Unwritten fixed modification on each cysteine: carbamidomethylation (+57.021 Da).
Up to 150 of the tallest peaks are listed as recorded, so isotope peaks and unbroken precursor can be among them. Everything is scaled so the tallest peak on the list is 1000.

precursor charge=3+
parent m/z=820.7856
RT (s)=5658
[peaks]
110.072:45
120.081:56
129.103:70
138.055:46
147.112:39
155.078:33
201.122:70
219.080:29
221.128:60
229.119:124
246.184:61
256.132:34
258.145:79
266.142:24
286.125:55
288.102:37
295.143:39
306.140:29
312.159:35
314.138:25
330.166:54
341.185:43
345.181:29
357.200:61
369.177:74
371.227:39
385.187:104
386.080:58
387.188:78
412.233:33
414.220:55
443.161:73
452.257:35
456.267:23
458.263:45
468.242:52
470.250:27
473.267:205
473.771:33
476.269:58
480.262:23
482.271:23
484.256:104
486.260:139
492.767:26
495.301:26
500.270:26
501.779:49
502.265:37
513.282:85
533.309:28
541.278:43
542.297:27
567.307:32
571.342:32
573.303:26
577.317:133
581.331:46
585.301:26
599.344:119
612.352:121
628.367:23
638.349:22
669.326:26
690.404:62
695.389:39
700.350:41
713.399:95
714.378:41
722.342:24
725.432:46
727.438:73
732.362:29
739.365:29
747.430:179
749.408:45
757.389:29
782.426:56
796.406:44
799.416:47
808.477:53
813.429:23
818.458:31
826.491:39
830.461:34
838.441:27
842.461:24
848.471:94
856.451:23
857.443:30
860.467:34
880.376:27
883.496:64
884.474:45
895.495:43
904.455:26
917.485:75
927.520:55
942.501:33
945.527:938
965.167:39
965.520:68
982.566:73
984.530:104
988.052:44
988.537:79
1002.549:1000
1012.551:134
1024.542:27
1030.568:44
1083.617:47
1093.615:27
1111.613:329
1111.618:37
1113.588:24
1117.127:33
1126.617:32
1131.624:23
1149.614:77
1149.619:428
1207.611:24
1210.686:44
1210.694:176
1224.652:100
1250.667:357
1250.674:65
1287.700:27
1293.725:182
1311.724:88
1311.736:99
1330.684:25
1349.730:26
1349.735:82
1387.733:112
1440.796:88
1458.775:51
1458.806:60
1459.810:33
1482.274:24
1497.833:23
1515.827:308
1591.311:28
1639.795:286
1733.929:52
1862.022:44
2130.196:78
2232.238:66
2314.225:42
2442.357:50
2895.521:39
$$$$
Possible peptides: {"VETGVIKPGMVVTFGPTGLTTEVK": 0.99}
Mods: none
Matched intensity: 54%
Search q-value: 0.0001
Neutral mass: 2459.335 Da
Fragment annotation:
1002.549 → y10
945.527 → y9
1250.667 → y12
1515.827 → b15
473.267 → y9^2
1293.725 → b13-H2O
747.430 → y7
486.260 → b5
1012.551 → b10
577.317 → y5
229.119 → b2
599.344 → b6
984.530 → y10-H2O
1311.736 → b13
848.471 → y8
1440.796 → b14-H2O
1349.735 → y13
258.145 → TGV internal
387.188 → b4
1149.614 → y11
369.177 → b4-H2O
727.438 → b7
201.122 → a2
129.103 → y1-H2O
2232.238 → y22
690.404 → y6
246.184 → y2
1458.806 → b14
476.269 → y4
120.081 → immonium F
927.520 → y9-H2O
414.220 → KPGM internal
286.125 → PGM internal
330.166 → b3
1733.929 → y17
468.242 → b5-H2O
501.779 → y10^2
581.331 → b6-H2O
458.263 → y4-H2O
749.408 → b15-H2O^2
1210.686 → b12
1862.022 → y18
988.052 → y19^2
2314.225 → b23
371.227 → TGVI internal
147.112 → y1
1111.618 → b11
312.159 → b3-H2O
830.461 → y8-H2O
473.771 → y9^2 isotope
1459.810 → b14 isotope
571.342 → a6
1093.615 → b11-H2O
492.767 → y10-H2O^2

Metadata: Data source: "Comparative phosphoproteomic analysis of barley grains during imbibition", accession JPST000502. Sample conditions: organism: Hordeum vulgare; strain: Golden Promise; material: embryo; extract: phosphopeptide enrichment (HAMMOC, titania). Digest: trypsin. Acquisition instrument: TripleTOF 5600.